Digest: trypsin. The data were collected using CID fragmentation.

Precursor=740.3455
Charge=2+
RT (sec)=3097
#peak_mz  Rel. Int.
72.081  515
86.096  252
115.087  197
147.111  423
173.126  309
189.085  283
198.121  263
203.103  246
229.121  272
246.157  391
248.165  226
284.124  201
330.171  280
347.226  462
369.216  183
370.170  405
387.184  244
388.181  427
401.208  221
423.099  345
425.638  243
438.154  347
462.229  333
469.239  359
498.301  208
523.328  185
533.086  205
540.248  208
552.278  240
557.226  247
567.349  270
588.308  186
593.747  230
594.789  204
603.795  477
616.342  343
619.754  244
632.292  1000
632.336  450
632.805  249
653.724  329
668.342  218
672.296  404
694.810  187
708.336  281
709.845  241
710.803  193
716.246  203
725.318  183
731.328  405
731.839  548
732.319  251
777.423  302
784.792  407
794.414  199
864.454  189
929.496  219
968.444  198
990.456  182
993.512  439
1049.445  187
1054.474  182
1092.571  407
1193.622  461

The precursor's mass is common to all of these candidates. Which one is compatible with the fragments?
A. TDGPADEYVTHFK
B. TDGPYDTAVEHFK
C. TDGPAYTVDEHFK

A, which is TDGPADEYVTHFK.

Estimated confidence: 95%
Annotated peaks:
72.081	imm. V
147.111	y1
189.085	a2
284.124	int(PAD)
462.229	y7++
557.226	b6
593.747	b11++
594.789	y10-H2O++
603.795	y10++
632.292	y11++
731.328	prec-H2O++
731.839	prec-NH3++
794.414	y6
1049.445	b10